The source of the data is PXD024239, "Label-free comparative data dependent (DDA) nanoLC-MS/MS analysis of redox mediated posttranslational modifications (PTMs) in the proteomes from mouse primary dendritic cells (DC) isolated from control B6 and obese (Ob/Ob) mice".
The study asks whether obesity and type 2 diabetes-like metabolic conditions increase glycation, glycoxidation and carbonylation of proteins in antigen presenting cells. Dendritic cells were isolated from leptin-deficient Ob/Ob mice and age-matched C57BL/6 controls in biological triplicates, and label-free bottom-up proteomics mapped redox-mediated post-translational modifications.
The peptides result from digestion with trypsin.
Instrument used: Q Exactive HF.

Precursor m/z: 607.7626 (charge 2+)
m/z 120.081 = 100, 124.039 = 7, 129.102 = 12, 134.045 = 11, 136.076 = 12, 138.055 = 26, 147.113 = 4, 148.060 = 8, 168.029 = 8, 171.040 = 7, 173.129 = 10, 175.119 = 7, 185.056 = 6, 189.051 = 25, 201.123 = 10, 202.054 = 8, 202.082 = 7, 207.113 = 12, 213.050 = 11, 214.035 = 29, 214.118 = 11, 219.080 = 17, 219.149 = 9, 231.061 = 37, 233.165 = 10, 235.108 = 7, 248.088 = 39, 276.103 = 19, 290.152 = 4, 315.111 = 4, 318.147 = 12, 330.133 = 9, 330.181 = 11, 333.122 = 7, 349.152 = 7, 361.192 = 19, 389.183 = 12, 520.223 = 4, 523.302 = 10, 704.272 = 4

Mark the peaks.
134.05 is y1 +D; 248.09 is y2 +N; 219.08 is b2 +AM[Oxidation]; 276.10 is b3 +G; 389.18 is b4 +I; 520.22 is b5 +M; 231.06 is y2-NH3; 330.13 is y3-NH3; 704.27 is b7-NH3; 361.19 is a4; 202.08 is internal NS; 207.11 is internal SF-CO; 214.12 is internal VN; 235.11 is internal SF; 315.11 is internal MNS-H2O; 318.15 is internal M[Oxidation]GI; 333.12 is internal MNS; 349.15 is internal NSF; 120.08 is immonium F

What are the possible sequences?
1. AM[Oxidation]GIMNSFVND [confident]

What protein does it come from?
H2B.U histone 2 (H2bu2, Q9D2U9), residues 59 to 69 (other genes whose proteins hold it: 14).

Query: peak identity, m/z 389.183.
That's b4 at m/z 389.183, in other words the first 4 residues (AMGI), charge 1+.